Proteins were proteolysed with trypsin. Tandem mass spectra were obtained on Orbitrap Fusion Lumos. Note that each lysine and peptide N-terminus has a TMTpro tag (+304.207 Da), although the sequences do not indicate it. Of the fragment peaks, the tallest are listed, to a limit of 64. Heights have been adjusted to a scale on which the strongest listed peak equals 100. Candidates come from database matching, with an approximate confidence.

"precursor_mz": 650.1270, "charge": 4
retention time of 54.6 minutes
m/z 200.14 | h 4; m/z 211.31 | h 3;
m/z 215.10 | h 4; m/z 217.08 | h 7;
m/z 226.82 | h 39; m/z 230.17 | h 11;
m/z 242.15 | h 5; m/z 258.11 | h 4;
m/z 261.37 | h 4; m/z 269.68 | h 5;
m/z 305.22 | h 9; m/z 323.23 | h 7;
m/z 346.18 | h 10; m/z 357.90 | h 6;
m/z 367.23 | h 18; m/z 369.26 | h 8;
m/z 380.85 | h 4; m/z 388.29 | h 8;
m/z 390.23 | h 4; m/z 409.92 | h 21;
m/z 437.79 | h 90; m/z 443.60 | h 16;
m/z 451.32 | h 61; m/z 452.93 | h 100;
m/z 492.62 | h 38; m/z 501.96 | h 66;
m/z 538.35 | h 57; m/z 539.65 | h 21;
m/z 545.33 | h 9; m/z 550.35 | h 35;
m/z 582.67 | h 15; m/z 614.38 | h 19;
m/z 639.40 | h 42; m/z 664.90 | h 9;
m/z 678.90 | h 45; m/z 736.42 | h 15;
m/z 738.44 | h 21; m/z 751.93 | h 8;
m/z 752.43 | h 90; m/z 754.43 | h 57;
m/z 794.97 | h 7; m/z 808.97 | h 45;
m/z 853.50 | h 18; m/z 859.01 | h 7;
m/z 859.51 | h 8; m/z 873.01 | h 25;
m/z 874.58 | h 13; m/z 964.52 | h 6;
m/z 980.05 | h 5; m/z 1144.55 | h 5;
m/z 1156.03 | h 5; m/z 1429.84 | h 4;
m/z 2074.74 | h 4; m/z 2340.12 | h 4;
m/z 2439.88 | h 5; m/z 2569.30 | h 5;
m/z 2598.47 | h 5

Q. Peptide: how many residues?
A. 14 residues in total.

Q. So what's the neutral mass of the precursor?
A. Applying (m/z − 1.00728) × 4 yields 2596.479 Da.

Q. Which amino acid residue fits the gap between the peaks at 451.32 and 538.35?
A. A gap of 87.03 fits serine (S), residue mass 87.03.

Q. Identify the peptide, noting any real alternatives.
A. KHPQQEFLQVDTSK, probability 0.99

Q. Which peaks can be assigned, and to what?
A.
  451.32 y1
  538.35 y2
  269.68 y2 2+
  639.40 y3
  754.43 y4
  853.50 y5
  369.26 b1 2+
  874.58 b2
  437.79 b2 2+
  550.35 b4 2+
  367.23 b4 3+
  614.38 b5 2+
  409.92 b5 3+
  678.90 b6 2+
  452.93 b6 3+
  752.43 b7 2+
  501.96 b7 3+
  808.97 b8 2+
  539.65 b8 3+
  873.01 b9 2+
  980.05 b11 2+
  736.42 y4-H2O
  964.52 y6-NH3
  215.10 internal-VD
  217.08 internal-DT
  242.15 internal-LQ
  258.11 internal-QE
  305.22 tag ion

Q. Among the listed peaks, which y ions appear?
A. y1, y2, y3, y4 and y5.